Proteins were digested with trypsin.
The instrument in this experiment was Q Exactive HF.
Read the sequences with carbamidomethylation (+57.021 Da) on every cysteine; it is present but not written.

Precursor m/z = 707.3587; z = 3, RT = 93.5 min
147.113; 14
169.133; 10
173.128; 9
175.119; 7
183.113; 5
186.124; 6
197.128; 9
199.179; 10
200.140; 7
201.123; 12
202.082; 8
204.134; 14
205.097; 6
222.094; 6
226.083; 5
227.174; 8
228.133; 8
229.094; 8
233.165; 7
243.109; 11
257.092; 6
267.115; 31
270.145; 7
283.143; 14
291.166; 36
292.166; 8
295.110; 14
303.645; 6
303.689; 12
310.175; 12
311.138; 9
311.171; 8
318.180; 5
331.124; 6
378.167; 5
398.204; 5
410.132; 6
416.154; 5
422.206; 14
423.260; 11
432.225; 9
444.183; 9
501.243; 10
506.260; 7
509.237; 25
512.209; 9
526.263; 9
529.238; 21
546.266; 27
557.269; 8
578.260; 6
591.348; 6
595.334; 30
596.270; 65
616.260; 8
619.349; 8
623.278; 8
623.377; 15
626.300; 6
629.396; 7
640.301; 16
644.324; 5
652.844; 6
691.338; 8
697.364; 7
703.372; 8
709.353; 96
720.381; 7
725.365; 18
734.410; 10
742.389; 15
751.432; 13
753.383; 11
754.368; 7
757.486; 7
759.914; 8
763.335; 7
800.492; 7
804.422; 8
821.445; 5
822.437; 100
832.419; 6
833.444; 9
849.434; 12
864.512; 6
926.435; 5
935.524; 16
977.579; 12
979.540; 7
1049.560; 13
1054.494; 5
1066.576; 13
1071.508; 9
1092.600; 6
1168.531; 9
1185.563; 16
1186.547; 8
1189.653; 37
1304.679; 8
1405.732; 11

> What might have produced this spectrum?
FGINNPVSNQNIILSSMSGK, 0.90

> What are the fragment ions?
822.437 -> y8+ | 709.353 -> y7+ | 596.270 -> y6+ | 291.166 -> y3+ | 546.266 -> b5+ | 509.237 -> y5+ | 529.238 -> b5-NH3+ | 725.365 -> b7-NH3+ | 640.301 -> int. PVSNQN | 935.524 -> y9+ | 1185.563 -> b11+ | 742.389 -> b7+ | 204.134 -> y2+ | 422.206 -> y4+ | 147.113 -> y1+ | 1049.560 -> y10+ | 201.123 -> int. LS | 243.109 -> int. NQ | 199.179 -> int. II-CO | 169.133 -> int. PV-CO | 1168.531 -> b11-NH3+ | 432.225 -> b4+ | 197.128 -> int. PV | 526.263 -> int. PVSNQ | 444.183 -> int. SNQN | 173.128 -> int. LS-CO | 804.422 -> y8-H2O+ | 228.133 -> int. IN | 691.338 -> y7-H2O+ | 202.082 -> int. SN | 227.174 -> int. II | 311.171 -> int. NPV | 229.094 -> int. NN | 200.140 -> int. IN-CO | 205.097 -> b2+ | 186.124 -> y2-H2O+ | 578.260 -> y6-H2O+ | 398.204 -> int. NPVS | 1054.494 -> b10-NH3+ | 926.435 -> b9-NH3+ | 318.180 -> b3+ | 183.113 -> int. LS-H2O
Probable co-eluting peptide: MYYFITDPDGYKIEVIR [z=3] - 175.119 -> y1+ | 295.110 -> b2+ | 629.396 -> y5+ | 977.579 -> y8+ | 1092.600 -> y9+ | 1189.653 -> y10+ | 1304.679 -> y11+ | 1405.732 -> y12+